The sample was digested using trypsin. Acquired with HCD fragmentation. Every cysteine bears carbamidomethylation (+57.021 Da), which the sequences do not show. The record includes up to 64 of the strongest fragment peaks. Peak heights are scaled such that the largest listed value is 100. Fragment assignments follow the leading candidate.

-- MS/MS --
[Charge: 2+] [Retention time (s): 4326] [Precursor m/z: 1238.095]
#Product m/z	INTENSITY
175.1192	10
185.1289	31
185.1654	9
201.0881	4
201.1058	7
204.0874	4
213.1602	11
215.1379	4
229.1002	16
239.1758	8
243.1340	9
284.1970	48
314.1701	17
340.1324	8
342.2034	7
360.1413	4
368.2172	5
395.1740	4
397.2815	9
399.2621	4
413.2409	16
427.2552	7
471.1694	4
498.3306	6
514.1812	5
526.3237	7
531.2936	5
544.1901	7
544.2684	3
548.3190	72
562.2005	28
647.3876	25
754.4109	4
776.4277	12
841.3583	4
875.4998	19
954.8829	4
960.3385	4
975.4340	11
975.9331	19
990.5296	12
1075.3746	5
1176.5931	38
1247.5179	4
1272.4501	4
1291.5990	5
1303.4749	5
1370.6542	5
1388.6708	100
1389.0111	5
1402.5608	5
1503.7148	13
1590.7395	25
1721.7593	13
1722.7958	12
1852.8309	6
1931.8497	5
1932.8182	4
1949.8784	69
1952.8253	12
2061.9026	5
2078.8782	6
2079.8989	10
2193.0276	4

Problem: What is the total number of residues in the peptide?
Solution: 22 residues.

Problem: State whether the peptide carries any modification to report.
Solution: No, there is none to report.

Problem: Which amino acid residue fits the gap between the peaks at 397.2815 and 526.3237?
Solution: Observed difference: 129.0422. Matching residue: glutamate (E). Residue mass: 129.0426.

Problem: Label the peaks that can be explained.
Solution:
y12 1388.6708
y4 548.3190
y17 1949.8784
b3 284.1970
y10 1176.5931
b2 185.1289
PMMSD internal 562.2005
y14 1590.7395
y5 647.3876
y17(2+) isotope 975.9331
y7 875.4998
PM internal 229.1002
y13 1503.7148
y15 1721.7593
y6 776.4277
y8 990.5296
y17(2+) 975.4340
LV internal 213.1602
y1 175.1192
b4 397.2815
LE internal 243.1340
LV-28 internal 185.1654
PM-28 internal 201.1058
VLE internal 342.2034
b5 526.3237
a5 498.3306
y16 1852.8309
y18-17 2061.9026
PDGED internal 514.1812
y4-17 531.2936
y12-18 1370.6542
y17-18 1931.8497
LE-28 internal 215.1379
y17-17 1932.8182
b7 754.4109
PMM internal 360.1413

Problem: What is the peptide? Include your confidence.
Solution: ALVLEPMMSDPDGEDVEVPYIR
Confidence: 0.99

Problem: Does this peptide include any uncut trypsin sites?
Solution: It has none.

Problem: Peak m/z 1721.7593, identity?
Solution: The ion at m/z 1721.7593 is y15, corresponding to the last 15 residues (MSDPDGEDVEVPYIR), charge 1+.

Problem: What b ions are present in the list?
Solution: b2, b3, b4, b5 and b7.